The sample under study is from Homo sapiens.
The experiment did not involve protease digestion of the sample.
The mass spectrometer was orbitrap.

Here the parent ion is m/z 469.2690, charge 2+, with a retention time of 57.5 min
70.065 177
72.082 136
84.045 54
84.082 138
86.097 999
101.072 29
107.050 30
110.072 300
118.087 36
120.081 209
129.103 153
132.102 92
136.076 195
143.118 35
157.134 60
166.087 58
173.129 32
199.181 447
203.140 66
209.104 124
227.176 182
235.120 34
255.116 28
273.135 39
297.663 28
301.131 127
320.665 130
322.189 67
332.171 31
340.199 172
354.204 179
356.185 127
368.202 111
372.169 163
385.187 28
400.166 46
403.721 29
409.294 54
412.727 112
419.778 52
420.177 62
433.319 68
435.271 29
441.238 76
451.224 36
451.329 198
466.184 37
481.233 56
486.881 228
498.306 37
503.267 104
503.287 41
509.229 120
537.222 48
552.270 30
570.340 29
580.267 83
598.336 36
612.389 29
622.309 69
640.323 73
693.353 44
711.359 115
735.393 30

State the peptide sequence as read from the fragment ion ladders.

The precursor appears at m/z 469.2690 with charge 2+; its neutral mass is 936.523 Da.

With water plus a proton (19.018) as the starting point, the y ladder from the C-terminus reads:
y1 132.102: +113.084 = L/I
y2 203.140: +71.038 = A
y3 340.199: +137.059 = H
y4 503.267: +163.068 = Y
y5 640.323: +137.056 = H
y6 711.359: +71.036 = A
Taking the last y ion from MH+ leaves 226.17 = maybe L/I + L/I

b-ion ladder, read starting at the N-terminus, from a single proton (1.007):
b2 227.176: +226.169 = maybe L/I + L/I
b4 435.271: +208.095 = a gap that fits A + H (order open)
b5 598.336: +163.065 = Y
b6 735.393: +137.057 = H
From the end of the b ladder to the whole peptide (MH+, less water): 184.13 = a gap that fits A + L/I (order open)

Together the steps give (226.169 Da)AHYHAL, with each open stretch written as its mass. Read L as L or I.

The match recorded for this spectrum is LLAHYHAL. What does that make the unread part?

Gap 226.169 -> LL (226.168)
Calculated mass 936.518 Da; observed 936.523 Da.

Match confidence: 0.99
Assigned peaks: 86.097: imm(L/I), 110.072: imm(H), 132.102: y1+, 136.076: imm(Y), 199.181: a2+, 203.140: y2+, 209.104: int. AH, 227.176: b2+, 273.135: int. HY-CO, 301.131: int. HY, 320.665: y5++, 322.189: y3-H2O+, 340.199: y3+, 356.185: y6++, 368.202: b6++, 372.169: int. AHY, 403.721: b7++, 412.727: y7++, 435.271: b4+, 503.267: y4+, 509.229: int. AHYH, 570.340: a5+, 598.336: b5+, 640.323: y5+, 711.359: y6+, 735.393: b6+